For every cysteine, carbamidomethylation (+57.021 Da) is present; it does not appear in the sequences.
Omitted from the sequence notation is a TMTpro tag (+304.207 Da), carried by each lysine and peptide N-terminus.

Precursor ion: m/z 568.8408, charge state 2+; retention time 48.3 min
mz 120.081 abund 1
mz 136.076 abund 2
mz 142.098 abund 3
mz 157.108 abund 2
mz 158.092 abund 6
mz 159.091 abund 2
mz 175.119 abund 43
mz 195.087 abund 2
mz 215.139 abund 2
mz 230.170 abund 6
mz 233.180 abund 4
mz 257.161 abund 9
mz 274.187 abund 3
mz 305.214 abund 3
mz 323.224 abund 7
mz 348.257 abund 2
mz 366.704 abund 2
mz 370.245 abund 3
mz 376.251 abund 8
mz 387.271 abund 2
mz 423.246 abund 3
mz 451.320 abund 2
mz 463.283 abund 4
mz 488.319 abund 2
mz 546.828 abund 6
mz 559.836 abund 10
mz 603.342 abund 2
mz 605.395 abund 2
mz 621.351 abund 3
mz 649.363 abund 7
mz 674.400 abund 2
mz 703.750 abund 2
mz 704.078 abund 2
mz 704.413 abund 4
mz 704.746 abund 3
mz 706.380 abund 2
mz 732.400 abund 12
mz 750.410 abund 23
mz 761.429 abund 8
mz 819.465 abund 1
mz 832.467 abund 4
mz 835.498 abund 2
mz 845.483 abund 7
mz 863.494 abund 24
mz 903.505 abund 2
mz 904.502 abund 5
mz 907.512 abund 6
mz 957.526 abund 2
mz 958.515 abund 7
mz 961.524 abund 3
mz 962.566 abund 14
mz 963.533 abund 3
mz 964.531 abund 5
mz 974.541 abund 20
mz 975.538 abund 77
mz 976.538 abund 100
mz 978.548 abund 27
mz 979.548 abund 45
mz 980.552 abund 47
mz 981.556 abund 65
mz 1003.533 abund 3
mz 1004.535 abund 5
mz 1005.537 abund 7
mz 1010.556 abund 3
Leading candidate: ASWTLVR
Conf.: 99%
Molecular formula: C46[13C]7H86N12[15N]2O13 | Precursor error: -0.3 ppm | Explained intensity: 28% | Precursor neutral mass: 1135.667 Da
Fragment matches:
mz 120.081 abund 1 <n/a>
mz 136.076 abund 2 <n/a>
mz 142.098 abund 3 <n/a>
mz 157.108 abund 2 <y1-H2O>
mz 158.092 abund 6 <y1-NH3>
mz 159.091 abund 2 <Imm-W>
mz 175.119 abund 43 <y1>
mz 195.087 abund 2 <n/a>
mz 215.139 abund 2 <n/a>
mz 230.170 abund 6 <n/a>
mz 233.180 abund 4 <n/a>
mz 257.161 abund 9 <y2-NH3>
mz 274.187 abund 3 <y2>
mz 305.214 abund 3 <cleaved tag>
mz 323.224 abund 7 <n/a>
mz 348.257 abund 2 <a1>
mz 366.704 abund 2 <n/a>
mz 370.245 abund 3 <y3-NH3>
mz 376.251 abund 8 <b1>
mz 387.271 abund 2 <y3>
mz 423.246 abund 3 <n/a>
mz 451.320 abund 2 <n/a>
mz 463.283 abund 4 <b2>
mz 488.319 abund 2 <y4>
mz 546.828 abund 6 <n/a>
mz 559.836 abund 10 <parent-H2O++>
mz 603.342 abund 2 <n/a>
mz 605.395 abund 2 <n/a>
mz 621.351 abund 3 <n/a>
mz 649.363 abund 7 <b3>
mz 674.400 abund 2 <y5>
mz 703.750 abund 2 <n/a>
mz 704.078 abund 2 <n/a>
mz 704.413 abund 4 <n/a>
mz 704.746 abund 3 <n/a>
mz 706.380 abund 2 <n/a>
mz 732.400 abund 12 <b4-H2O>
mz 750.410 abund 23 <b4>
mz 761.429 abund 8 <y6>
mz 819.465 abund 1 <n/a>
mz 832.467 abund 4 <n/a>
mz 835.498 abund 2 <a5>
mz 845.483 abund 7 <b5-H2O>
mz 863.494 abund 24 <b5>
mz 903.505 abund 2 <n/a>
mz 904.502 abund 5 <n/a>
mz 907.512 abund 6 <n/a>
mz 957.526 abund 2 <n/a>
mz 958.515 abund 7 <n/a>
mz 961.524 abund 3 <n/a>
mz 962.566 abund 14 <b6>
mz 963.533 abund 3 <n/a>
mz 964.531 abund 5 <n/a>
mz 974.541 abund 20 <n/a>
mz 975.538 abund 77 <n/a>
mz 976.538 abund 100 <n/a>
mz 978.548 abund 27 <n/a>
mz 979.548 abund 45 <n/a>
mz 980.552 abund 47 <n/a>
mz 981.556 abund 65 <n/a>
mz 1003.533 abund 3 <n/a>
mz 1004.535 abund 5 <n/a>
mz 1005.537 abund 7 <n/a>
mz 1010.556 abund 3 <n/a>

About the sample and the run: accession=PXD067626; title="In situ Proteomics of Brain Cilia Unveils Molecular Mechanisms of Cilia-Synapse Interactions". The sample derives from Mus musculus. Experimental condition: extract: streptavidin-enriched biotinylated proteins; fraction: fraction 11. Cleaved with trypsin. Fragmentation mode: HCD.